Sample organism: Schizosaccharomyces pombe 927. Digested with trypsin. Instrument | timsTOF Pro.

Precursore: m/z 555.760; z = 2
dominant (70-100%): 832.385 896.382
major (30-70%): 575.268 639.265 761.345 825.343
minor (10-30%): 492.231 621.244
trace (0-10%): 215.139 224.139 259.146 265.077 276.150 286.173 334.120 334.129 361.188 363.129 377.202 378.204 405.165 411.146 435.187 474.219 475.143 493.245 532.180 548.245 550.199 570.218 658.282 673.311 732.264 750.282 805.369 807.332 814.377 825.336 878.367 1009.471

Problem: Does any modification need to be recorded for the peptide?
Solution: Affirmative: oxidation on M5.

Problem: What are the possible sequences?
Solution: {"TLAWM(ox)DTEK": "very strong, 99%"}

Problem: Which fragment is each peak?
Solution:
- b2, 215.139
- y2, 276.150
- b3, 286.173
- int WM(ox), 334.120
- y3, 377.202
- y4-H2O, 474.219
- y4, 492.231
- int WM(ox)DT, 550.199
- y5-CH4SO, 575.268
- y5-H2O, 621.244
- y5, 639.265
- y6-CH4SO, 761.345
- y6-H2O, 807.332
- y6, 825.343
- y7-CH4SO, 832.385
- y7-H2O, 878.367
- y7, 896.382
- y8, 1009.471

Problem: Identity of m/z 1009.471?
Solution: The peak at m/z 1009.471 is y8: the last 8 residues (LAWMDTEK), charge 1+.